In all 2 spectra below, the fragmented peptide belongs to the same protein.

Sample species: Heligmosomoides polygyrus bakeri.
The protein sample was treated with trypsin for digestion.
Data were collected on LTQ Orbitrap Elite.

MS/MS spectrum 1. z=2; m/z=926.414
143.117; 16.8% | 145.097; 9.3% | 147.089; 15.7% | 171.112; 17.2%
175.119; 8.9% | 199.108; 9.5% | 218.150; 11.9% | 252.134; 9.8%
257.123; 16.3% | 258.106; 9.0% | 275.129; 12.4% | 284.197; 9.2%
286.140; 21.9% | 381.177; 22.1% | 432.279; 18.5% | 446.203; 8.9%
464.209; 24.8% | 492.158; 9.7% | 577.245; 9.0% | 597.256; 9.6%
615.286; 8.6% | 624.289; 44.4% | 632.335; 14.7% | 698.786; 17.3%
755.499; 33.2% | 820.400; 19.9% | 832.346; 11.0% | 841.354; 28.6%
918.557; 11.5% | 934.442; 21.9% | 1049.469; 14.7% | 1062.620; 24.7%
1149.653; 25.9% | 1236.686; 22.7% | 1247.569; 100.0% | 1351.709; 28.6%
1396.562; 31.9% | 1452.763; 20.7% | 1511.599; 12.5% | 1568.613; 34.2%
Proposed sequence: GIIGDC[Methylthio]PTDNGMTNEIR (probable)
Assigned peaks: 143.117 -> a(2), 171.112 -> b(2), 175.119 -> y(1), 199.108 -> internal PT, 284.197 -> b(3), 286.140 -> internal IGD, 615.286 -> y(11)-18^2, 624.289 -> y(11)^2, 632.335 -> y(5), 698.786 -> y(12)^2, 820.400 -> y(7), 832.346 -> y(15)-18^2, 841.354 -> y(15)^2, 934.442 -> y(8), 1049.469 -> y(9), 1247.569 -> y(11), 1396.562 -> y(12), 1511.599 -> y(13), 1568.613 -> y(14)

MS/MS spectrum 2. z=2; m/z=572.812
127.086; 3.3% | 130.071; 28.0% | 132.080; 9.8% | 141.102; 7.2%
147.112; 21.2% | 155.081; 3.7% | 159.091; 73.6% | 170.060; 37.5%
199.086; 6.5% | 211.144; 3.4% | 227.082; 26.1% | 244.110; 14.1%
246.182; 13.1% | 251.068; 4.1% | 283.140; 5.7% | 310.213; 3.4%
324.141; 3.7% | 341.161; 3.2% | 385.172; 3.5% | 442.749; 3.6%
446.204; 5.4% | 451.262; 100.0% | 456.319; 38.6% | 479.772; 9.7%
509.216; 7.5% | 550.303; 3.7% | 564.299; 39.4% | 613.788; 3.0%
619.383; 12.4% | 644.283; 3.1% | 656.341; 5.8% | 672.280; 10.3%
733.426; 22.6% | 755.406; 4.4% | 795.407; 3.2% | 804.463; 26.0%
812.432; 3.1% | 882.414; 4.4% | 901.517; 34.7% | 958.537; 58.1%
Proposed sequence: WGPANYPLVK (secure)
Assigned peaks: 127.086 -> internal GP-28, 147.112 -> y(1), 155.081 -> internal GP, 159.091 -> Imm-W, 211.144 -> internal PL, 244.110 -> b(2), 246.182 -> y(2), 283.140 -> internal PAN, 310.213 -> internal PLV, 341.161 -> b(3), 442.749 -> y(8)-17^2, 446.204 -> internal PANY, 451.262 -> y(8)^2, 456.319 -> y(4), 479.772 -> y(9)^2, 509.216 -> b(5)-17, 564.299 -> precursor-17^2, 619.383 -> y(5), 656.341 -> internal PANYPL, 672.280 -> b(6)-17, 733.426 -> y(6), 804.463 -> y(7), 882.414 -> b(8)-17, 901.517 -> y(8), 958.537 -> y(9)

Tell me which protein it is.
Venom allergen/ancylostoma secreted protein-like 3 isoform 1 (G4XWX0).

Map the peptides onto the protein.
GIIGDCPTDNGMTNEIR (245-261), WGPANYPLVK (338-347).

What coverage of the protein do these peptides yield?
Residues covered: 27; residues in the protein: 469; coverage: 6%.